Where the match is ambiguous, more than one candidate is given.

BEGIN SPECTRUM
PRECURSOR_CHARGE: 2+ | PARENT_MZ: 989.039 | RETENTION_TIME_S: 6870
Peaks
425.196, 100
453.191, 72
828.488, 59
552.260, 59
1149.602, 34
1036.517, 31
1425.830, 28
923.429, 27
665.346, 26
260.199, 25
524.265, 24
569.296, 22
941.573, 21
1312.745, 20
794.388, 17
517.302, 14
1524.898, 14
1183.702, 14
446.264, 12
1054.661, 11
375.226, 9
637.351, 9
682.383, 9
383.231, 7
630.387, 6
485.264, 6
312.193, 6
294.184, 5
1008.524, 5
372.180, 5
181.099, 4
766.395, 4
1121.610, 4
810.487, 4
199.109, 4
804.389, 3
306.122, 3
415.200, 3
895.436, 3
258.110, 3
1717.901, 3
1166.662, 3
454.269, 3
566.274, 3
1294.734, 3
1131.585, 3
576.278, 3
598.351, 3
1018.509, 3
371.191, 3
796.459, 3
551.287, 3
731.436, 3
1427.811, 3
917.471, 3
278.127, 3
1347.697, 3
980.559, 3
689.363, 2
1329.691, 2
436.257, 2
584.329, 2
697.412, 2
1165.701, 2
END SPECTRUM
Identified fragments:
260.199 → y2 +LK
375.226 → y3 +D
446.264 → y4 +A
517.302 → y5 +A
630.387 → y6 +L
731.436 → y7 +T
828.488 → y8 +P
941.573 → y9 +L
1054.661 → y10 +I
1183.702 → y11 +E
1312.745 → y12 +E
1425.830 → y13 +L
1524.898 → y14 +V
306.122 → b3 +HD(-h2o)A
453.191 → b4 +F
552.260 → b5 +V
665.346 → b6 +L
794.388 → b7 +E
923.429 → b8 +E
1036.517 → b9 +I
1149.602 → b10 +L
1347.697 → b12 +PT
1717.901 → b16
1165.701 → y11-H2O
1294.734 → y12-H2O
1018.509 → b9-H2O
1131.585 → b10-H2O
1329.691 → b12-H2O
278.127 → a3
425.196 → a4
524.265 → a5
637.351 → a6
766.395 → a7
895.436 → a8
1008.524 → a9
1121.610 → a10
181.099 → internal PT-H2O
199.109 → internal PT
258.110 → internal AAD
294.184 → internal LPT-H2O
312.193 → internal LPT
372.180 → internal LEE
383.231 → internal PTLA
415.200 → internal D(-h2o)AFV
454.269 → internal PTLAA
485.264 → internal LEEI
569.296 → internal PTLAAD
Match: HD(-h2o)AFVLEEILPTLAADLK (highly likely, 85%); else none of these (less likely, 15%)
Calculated monoisotopic mass: 1976.0619 Da
Cleavages seen: 14 of 17
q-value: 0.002
Precursor neutral mass: 1976.063 Da
Stretches of unproven order: H1-A3, L17-K18

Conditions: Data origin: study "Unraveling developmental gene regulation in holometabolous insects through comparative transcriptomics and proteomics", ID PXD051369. organism=Bombyx mori. Experimental condition: material: whole animal; time: egg, freshly laid (white); stage: egg. The digestion used trypsin. Acquisition details: instrument Orbitrap Exploris 480, fragmentation HCD.